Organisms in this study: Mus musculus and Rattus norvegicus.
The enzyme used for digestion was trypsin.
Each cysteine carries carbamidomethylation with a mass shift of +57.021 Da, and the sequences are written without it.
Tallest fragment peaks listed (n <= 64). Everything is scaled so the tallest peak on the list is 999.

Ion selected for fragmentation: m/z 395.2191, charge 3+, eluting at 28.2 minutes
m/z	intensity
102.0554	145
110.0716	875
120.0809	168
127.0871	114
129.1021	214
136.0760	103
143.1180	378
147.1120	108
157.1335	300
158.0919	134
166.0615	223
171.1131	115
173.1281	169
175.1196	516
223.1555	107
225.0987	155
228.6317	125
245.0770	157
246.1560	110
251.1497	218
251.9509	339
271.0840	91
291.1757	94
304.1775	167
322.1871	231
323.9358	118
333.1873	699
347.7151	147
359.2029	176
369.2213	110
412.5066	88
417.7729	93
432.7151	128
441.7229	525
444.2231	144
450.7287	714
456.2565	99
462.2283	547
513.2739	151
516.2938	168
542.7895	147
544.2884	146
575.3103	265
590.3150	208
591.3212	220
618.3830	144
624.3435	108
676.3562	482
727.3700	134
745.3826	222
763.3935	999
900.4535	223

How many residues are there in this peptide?
It contains 11 residues.

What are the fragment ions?
102.0554 = E immonium; 110.0716 = H immonium; 143.1180 = a2; 158.0919 = y1-17; 171.1131 = b2; 175.1196 = y1; 223.1555 = int IH-28; 225.0987 = int HS; 246.1560 = y2; 251.1497 = int IH; 322.1871 = int AIH; 333.1873 = y3; 441.7229 = y8-18^2+; 444.2231 = y4-18; 450.7287 = y8^2+; 462.2283 = y4; 542.7895 = y10^2+; 575.3103 = y5; 591.3212 = b6-18; 676.3562 = y6; 745.3826 = y7-18; 763.3935 = y7; 900.4535 = y8

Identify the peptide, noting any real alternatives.
- VAIHSTLESAR (high, 99%)

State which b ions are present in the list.
b2.

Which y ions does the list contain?
y1, y2, y3, y4, y5, y6, y7, y8 and y10.

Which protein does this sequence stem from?
Teneurin-1 (Tenm1, Q9WTS4, Mus musculus), residues 1425 to 1435 (shared; other genes: 1).

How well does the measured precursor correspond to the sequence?
The error is -0.2 ppm, given a calculated m/z of 395.2192.